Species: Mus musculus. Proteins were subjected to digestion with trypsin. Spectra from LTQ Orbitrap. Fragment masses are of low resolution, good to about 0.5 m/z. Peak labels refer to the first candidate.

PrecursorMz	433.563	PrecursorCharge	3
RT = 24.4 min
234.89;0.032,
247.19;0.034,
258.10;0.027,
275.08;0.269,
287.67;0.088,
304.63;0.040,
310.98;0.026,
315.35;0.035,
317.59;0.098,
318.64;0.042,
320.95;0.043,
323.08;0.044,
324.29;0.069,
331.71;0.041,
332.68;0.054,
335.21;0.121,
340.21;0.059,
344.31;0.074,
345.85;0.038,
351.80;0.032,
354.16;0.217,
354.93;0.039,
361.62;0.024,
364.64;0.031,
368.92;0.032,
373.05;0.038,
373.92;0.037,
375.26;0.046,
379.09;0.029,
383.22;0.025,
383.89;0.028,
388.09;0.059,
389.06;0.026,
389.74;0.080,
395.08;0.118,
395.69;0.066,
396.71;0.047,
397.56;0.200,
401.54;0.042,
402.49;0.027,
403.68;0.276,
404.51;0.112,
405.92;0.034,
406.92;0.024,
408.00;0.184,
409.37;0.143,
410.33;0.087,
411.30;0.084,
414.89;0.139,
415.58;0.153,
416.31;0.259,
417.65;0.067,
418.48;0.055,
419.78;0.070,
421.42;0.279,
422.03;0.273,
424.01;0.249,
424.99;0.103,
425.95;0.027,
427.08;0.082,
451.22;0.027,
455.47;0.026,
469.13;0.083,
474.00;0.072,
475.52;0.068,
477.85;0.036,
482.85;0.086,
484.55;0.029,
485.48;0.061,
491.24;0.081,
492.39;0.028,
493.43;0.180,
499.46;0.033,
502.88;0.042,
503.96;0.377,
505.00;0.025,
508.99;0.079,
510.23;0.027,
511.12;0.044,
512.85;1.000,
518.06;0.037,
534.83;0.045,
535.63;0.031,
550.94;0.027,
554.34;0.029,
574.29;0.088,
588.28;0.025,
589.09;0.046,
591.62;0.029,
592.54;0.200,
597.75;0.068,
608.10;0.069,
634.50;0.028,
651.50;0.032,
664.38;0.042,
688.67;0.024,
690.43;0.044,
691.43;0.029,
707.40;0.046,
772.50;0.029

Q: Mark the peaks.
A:
ion	m/z
b_2	275.08
y_3	335.21
b_3-H2O or b_6(2+)	354.16
b_7(2+)	403.68
b_9(2+)	482.85
b_4-H2O	491.24
b_4-H2O isotope	492.39
y_5	493.43
y_10-H2O(2+)	503.96
y_10(2+)	512.85
y_6	592.54
b_6	707.40

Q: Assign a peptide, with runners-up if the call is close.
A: NC(+57.02)PHVVVGTPGR(+6.02)
Assignment confidence: 98%

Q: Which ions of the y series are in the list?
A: y3, y5, y6 and y10.

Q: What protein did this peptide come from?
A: ATP-dependent RNA helicase DDX39A (Ddx39a, Q8VDW0), residues 163 to 174.

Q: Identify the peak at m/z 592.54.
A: Identity of m/z 592.54: y_6 - the last 6 residues (VGTPGR), charge 1+.

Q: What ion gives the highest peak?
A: m/z 512.85 is identified as y_10(2+), representing the last 10 residues (PHVVVGTPGR), charge 2+.